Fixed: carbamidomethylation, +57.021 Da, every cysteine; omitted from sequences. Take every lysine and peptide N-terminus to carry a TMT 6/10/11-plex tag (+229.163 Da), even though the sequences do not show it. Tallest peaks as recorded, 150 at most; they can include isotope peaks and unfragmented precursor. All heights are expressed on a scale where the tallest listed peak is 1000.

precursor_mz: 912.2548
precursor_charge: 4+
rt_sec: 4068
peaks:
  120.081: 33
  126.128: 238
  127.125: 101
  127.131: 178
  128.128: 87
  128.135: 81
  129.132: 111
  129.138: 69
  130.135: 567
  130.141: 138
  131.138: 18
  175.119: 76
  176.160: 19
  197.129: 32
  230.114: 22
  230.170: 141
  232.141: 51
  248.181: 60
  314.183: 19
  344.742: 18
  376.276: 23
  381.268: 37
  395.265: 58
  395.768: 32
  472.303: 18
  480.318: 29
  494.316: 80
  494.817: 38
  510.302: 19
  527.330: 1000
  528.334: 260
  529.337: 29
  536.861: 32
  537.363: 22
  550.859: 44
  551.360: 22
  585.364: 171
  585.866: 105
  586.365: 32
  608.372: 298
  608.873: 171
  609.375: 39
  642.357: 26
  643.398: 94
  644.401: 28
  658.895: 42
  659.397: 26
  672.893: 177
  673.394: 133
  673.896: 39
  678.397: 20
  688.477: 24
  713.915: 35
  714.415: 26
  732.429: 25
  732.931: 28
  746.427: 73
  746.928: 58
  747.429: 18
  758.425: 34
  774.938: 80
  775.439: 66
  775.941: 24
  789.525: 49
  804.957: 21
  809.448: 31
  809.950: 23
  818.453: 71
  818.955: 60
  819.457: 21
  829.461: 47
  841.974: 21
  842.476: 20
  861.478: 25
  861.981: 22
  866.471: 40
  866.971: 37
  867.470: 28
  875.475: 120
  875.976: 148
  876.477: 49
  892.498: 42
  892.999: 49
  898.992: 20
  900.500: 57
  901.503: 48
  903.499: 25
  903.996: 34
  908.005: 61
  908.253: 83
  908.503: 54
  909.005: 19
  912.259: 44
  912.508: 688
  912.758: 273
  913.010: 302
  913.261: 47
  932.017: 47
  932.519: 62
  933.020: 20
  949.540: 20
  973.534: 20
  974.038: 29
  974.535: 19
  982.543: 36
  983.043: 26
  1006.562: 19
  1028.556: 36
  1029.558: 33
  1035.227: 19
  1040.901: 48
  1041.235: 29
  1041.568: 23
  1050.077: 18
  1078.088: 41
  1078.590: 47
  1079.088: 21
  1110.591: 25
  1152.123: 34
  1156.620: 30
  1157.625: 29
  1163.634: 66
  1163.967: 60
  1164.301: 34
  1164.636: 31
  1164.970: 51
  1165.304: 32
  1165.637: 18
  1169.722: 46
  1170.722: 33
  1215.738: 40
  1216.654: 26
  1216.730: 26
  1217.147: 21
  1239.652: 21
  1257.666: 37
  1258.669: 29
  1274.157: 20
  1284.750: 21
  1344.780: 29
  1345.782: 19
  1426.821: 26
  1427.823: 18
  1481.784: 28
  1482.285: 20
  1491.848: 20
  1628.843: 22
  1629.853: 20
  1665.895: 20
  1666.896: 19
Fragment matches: 527.330 y5, 130.135 tag reporter, 608.372 b7 2+, 528.334 y5 isotope, 126.128 tag reporter, 127.131 tag reporter, 672.893 b8 2+, 585.364 y9 2+, 608.873 b7 2+ isotope, 875.976 b12 2+ isotope, 230.170 intact tag, 130.141 tag reporter, 673.394 b8 2+ isotope, 875.475 b12 2+, 129.132 tag reporter, 585.866 y9 2+ isotope, 127.125 tag reporter, 643.398 int DGKL, 128.128 tag reporter, 908.253 prec-NH3 4+ isotope, 128.135 tag reporter, 494.316 b5 2+, 774.938 b10 2+, 175.119 y1, 746.427 b9 2+, 818.453 b11 2+, 129.138 tag reporter, 775.439 b10 2+ isotope, 932.519 b13 2+ isotope, 908.005 prec-NH3 4+, 818.955 b11 2+ isotope, 746.928 b9 2+ isotope, 395.265 b3 2+, 908.503 prec-NH3 4+ 2nd isotope, 232.141 y2, 892.999 y15 2+ isotope, 876.477 b12 2+ 2nd isotope, 789.525 b3, 932.017 b13 2+, 1078.590 y19 2+ isotope, 1169.722 y9, 912.259 prec 4+, 550.859 b6 2+, 892.498 y15 2+, 1078.088 y19 2+, 1215.738 b7, 866.471 b12-H2O 2+, 673.896 b8 2+ 2nd isotope, 609.375 b7 2+ 2nd isotope, 494.817 b5 2+ isotope, 866.971 b12-H2O 2+ isotope, 982.543 b14 2+, 713.915 y12 2+, 1170.722 y9 isotope, 120.081 imm F, 197.129 int PV, 586.365 y9 2+ 2nd isotope, 395.768 b3 2+ isotope, 809.448 b11-H2O 2+, 529.337 y5 2nd isotope, 1344.780 b8, 974.038 b14-H2O 2+ isotope, 644.401 int DGKL isotope, 867.470 b12-H2O 2+ 2nd isotope, 983.043 b14 2+ isotope, 642.357 y6, 1426.821 y12, 714.415 y12 2+ isotope, 1110.591 b16 2+, 688.477 b2, 775.941 b10 2+ 2nd isotope, 809.950 b11-H2O 2+ isotope, 230.114 int TQ, 551.360 b6 2+ isotope, 819.457 b11 2+ 2nd isotope, 841.974 y14 2+, 1079.088 y19 2+ 2nd isotope, 1284.750 y10, 842.476 y14 2+ isotope, 1491.848 b9, 973.534 b14-H2O 2+, 933.020 b13 2+ 2nd isotope, 678.397 y11 2+, 314.183 y3-NH3, 1345.782 b8 isotope, 510.302 y5-NH3, 974.535 b14-H2O 2+ 2nd isotope, 1427.823 y12 isotope, 131.138 tag reporter, 747.429 b9 2+ 2nd isotope, 344.742 b2 2+
Rank 1: TKTPTLDEFGSNLTQQAADGKLDPVVGR (prob. 0.99)
Modified residues: only the fixed ones; Mass error: -2.2 ppm; Bonds covered: 20 of 27

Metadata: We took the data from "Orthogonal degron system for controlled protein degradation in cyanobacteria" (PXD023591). The specimen is from Synechococcus elongatus PCC 7942 = FACHB-805. Sample details: strain: PCC 7942; method: TMT labelling, nanoLC-MS/MS Q Exactive HF-X, HCD DDA; mixed conditions: uninduced, 2 h induced, 4 h induced degron system (3 replicates each). Protease for the digest: trypsin.